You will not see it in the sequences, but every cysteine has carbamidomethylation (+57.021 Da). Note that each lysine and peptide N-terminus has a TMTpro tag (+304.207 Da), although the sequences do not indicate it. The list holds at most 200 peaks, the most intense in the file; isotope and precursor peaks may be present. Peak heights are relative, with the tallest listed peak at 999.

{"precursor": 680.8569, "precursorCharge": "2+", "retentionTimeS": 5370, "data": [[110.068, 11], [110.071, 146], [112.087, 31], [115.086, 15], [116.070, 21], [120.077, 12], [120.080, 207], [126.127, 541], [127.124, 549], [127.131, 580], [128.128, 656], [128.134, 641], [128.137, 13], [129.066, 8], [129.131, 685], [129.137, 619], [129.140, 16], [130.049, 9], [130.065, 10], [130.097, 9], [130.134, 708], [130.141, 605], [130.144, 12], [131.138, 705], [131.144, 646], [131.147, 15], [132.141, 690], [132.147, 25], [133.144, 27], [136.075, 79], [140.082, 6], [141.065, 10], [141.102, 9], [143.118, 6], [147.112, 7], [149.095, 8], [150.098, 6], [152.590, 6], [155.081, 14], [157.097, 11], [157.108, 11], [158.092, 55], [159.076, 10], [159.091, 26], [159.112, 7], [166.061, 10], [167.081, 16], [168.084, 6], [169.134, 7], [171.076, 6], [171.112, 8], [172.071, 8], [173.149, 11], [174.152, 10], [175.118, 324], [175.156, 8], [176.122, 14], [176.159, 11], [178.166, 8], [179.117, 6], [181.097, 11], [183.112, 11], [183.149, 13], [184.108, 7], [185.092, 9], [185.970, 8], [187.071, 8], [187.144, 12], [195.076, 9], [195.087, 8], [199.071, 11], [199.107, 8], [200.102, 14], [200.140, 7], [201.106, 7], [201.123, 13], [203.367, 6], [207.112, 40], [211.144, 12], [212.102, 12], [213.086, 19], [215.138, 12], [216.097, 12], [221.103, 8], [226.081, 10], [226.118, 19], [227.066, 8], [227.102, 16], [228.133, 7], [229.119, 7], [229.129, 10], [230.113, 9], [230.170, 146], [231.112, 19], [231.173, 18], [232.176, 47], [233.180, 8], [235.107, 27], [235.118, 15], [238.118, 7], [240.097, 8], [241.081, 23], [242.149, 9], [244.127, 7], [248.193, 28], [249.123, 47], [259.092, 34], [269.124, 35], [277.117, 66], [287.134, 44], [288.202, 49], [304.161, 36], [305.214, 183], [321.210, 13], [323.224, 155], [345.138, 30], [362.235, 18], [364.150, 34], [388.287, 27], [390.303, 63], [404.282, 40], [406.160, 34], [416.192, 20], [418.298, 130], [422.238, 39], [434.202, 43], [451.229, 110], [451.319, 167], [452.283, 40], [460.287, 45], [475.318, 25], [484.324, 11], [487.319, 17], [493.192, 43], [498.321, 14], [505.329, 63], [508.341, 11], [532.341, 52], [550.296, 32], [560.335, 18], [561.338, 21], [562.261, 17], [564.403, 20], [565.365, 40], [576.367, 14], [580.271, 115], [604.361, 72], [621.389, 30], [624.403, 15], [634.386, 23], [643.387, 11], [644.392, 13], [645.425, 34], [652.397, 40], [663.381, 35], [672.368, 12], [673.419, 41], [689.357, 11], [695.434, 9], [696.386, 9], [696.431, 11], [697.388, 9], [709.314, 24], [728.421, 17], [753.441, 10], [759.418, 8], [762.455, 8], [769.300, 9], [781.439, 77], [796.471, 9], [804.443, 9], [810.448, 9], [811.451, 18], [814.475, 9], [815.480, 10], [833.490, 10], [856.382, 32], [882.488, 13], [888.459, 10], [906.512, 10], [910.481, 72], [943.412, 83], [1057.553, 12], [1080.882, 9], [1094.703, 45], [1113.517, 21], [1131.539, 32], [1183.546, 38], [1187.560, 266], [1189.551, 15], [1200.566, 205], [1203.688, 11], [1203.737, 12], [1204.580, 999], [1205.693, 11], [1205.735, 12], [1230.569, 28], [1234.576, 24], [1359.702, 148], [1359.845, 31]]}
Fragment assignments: 175.118 is y1 +R; 304.161 is y2 +E; 451.229 is y3 +F; 580.271 is y4 +E; 709.314 is y5 +E; 856.382 is y6 +F; 943.412 is y7 +S; 418.298 is b1 +I; 505.329 is b2 +S; 652.397 is b3 +F; 781.439 is b4 +E; 910.481 is b5 +E; 1057.553 is b6 +F; 157.108 is y1-H2O; 158.092 is y1-NH3; 287.134 is y2-NH3; 434.202 is y3-NH3; 562.261 is y4-H2O; 487.319 is b2-H2O; 634.386 is b3-H2O; 390.303 is a1; 624.403 is a3; 753.441 is a4; 882.488 is a5; 364.150 is int SFE; 406.160 is int FEE; 493.192 is int SFEE; 112.087 is immonium R-NH3; 120.080 is immonium F; 305.214 is whole tag; 126.127 is tag reporter; 127.124 is tag reporter; 127.131 is tag reporter; 128.128 is tag reporter; 128.134 is tag reporter; 128.137 is tag reporter; 129.131 is tag reporter; 129.137 is tag reporter; 129.140 is tag reporter; 130.134 is tag reporter; 130.141 is tag reporter; 130.144 is tag reporter; 131.138 is tag reporter; 131.144 is tag reporter; 131.147 is tag reporter; 132.141 is tag reporter; 132.147 is tag reporter; 133.144 is tag reporter; 176.122 is y1 iso1
Match: ISFEEFER (prob. 0.99)
Chemical formula: C56[13C]7H94N12[15N]2O19
Precursor mass error: -0.2 ppm
Explained intensity: 67%
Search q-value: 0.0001
Organism: Mus musculus
Observed mass: 1359.699 Da

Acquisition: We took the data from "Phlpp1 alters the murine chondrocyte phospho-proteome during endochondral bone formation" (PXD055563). This sample is of Mus musculus origin. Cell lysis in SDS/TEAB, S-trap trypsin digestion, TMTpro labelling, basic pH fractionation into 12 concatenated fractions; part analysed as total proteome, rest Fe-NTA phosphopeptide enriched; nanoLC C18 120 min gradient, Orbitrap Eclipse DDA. Conditions of this sample: material: chondrocytes; extract: total protein (unenriched); fraction: 12. The digesting enzyme was trypsin.